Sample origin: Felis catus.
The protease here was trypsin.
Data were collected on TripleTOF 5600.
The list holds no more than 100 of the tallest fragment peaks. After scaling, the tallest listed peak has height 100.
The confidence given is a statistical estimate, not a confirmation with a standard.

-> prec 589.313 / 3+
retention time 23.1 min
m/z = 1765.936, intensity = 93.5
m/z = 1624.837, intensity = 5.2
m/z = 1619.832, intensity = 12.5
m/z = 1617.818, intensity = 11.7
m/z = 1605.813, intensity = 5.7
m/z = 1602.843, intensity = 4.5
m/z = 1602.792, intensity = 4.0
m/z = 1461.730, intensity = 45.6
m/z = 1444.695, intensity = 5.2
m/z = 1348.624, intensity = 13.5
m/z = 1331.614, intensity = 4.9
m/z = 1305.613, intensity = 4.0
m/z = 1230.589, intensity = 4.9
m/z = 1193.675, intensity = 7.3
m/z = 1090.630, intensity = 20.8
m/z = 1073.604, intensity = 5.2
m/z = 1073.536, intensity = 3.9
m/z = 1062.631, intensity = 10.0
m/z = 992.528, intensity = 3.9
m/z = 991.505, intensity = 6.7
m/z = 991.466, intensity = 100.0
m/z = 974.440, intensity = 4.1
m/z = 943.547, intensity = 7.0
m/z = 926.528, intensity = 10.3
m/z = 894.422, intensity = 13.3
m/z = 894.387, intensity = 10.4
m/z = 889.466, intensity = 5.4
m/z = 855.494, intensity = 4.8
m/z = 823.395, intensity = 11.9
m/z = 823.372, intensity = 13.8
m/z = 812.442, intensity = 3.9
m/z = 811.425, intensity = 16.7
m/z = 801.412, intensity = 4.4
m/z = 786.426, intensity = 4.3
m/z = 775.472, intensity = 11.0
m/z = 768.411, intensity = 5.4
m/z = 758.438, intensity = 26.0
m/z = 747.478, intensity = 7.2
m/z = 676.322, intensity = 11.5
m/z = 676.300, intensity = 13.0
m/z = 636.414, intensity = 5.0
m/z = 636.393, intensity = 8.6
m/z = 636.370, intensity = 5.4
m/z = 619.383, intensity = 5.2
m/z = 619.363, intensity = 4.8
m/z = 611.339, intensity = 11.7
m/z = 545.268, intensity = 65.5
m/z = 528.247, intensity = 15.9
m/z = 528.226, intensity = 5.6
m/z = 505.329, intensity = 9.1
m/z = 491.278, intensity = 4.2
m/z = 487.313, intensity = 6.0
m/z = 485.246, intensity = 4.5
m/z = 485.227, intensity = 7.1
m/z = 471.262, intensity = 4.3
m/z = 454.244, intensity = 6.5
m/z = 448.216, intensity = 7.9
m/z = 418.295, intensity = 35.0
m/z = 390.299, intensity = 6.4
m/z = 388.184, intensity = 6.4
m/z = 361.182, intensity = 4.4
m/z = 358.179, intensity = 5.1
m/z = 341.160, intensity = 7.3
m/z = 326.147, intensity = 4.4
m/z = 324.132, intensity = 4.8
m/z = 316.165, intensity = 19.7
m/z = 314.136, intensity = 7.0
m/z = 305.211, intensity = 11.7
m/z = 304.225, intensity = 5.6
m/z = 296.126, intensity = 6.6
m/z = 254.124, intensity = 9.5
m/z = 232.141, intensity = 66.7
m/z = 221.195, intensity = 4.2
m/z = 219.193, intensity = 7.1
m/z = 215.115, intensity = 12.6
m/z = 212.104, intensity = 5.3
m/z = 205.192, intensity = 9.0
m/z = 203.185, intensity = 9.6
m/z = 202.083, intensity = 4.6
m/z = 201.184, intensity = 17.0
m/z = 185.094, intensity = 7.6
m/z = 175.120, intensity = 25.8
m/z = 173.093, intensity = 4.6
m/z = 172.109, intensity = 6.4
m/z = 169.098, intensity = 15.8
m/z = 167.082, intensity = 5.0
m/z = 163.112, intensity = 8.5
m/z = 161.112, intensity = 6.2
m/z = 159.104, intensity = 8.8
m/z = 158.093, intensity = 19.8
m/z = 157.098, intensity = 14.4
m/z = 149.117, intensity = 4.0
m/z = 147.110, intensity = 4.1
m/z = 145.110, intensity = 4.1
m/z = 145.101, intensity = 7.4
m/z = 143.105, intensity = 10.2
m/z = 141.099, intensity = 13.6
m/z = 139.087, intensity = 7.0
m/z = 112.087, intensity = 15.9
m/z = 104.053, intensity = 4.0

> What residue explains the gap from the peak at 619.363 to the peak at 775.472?
The residue mass of arginine (R) is 156.101, which matches the gap of 156.109.

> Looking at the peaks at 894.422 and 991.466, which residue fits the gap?
It works out to 97.044, which fits proline (P) (residue mass 97.053).

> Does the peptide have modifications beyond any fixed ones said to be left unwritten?
Yes - an iTRAQ 8-plex tag on the N-terminus.

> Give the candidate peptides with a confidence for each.
[iTRAQ8plex]-LSNRPAFMPSEGR
Est. probability: 0.99

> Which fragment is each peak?
175.120	y1
232.141	y2
361.182	y3
448.216	y4
545.268	y5
676.300	y6
823.372	y7
894.422	y8
991.466	y9
1348.624	y12
418.295	b1
505.329	b2
619.363	b3
775.472	b4
943.547	b6
1090.630	b7
611.339	b8++
158.093	y1-NH3
215.115	y2-NH3
528.247	y5-NH3
974.440	y9-NH3
1331.614	y12-NH3
487.313	b2-H2O
758.438	b4-NH3
855.494	b5-NH3
926.528	b6-NH3
1073.604	b7-NH3
390.299	a1
747.478	a4
1062.631	a7
1765.936	parent
157.098	internal PS-CO
167.082	internal PS-H2O
169.098	internal PA
185.094	internal PS
202.083	internal SN
296.126	internal PSE-H2O
314.136	internal PSE
316.165	internal PAF
104.053	imm M
112.087	imm R-NH3
305.211	cleaved tag

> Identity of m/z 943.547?
The identity of the m/z 943.547 peak is b6: the first 6 residues (LSNRPA), charge 1+.

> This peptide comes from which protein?
Actinin alpha 4 (ACTN4, A0ABI8AA22), residues 479 to 491 (other genes whose proteins hold it: 1).

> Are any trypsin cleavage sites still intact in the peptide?
None were missed.